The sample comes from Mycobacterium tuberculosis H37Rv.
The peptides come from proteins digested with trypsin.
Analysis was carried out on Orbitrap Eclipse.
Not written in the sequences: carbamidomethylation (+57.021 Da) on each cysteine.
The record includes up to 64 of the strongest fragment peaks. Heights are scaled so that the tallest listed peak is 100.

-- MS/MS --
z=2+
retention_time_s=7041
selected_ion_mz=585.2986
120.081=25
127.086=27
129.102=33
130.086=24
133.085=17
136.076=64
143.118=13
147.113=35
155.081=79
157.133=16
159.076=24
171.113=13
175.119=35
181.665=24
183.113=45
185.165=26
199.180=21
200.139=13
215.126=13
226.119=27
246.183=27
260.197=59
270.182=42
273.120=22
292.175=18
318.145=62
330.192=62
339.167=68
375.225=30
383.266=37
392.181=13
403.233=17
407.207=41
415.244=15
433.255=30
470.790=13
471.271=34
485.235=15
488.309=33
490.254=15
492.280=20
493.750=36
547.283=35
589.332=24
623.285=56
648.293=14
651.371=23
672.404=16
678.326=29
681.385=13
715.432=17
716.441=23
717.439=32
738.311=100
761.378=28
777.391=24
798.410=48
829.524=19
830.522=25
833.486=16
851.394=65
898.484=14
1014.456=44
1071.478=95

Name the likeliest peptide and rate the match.
TGNVM(ox)YLDIK [secure]

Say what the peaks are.
147.113 → y(1) +K
260.197 → y(2) +I
375.225 → y(3) +D
488.309 → y(4) +L
651.371 → y(5) +Y
798.410 → y(6) +M(ox)
159.076 → b(2) +TG
273.120 → b(3) +N
129.102 → y(1)-H2O
130.086 → y(1)-NH3
136.076 → imm Y
Probably co-isolated: YDIVMPTSSR, 2+, precursor 584.79. Ions: y(1) 175.119, b(3) 392.181, y(5) 547.283, y(6) 678.326, y(7) 777.391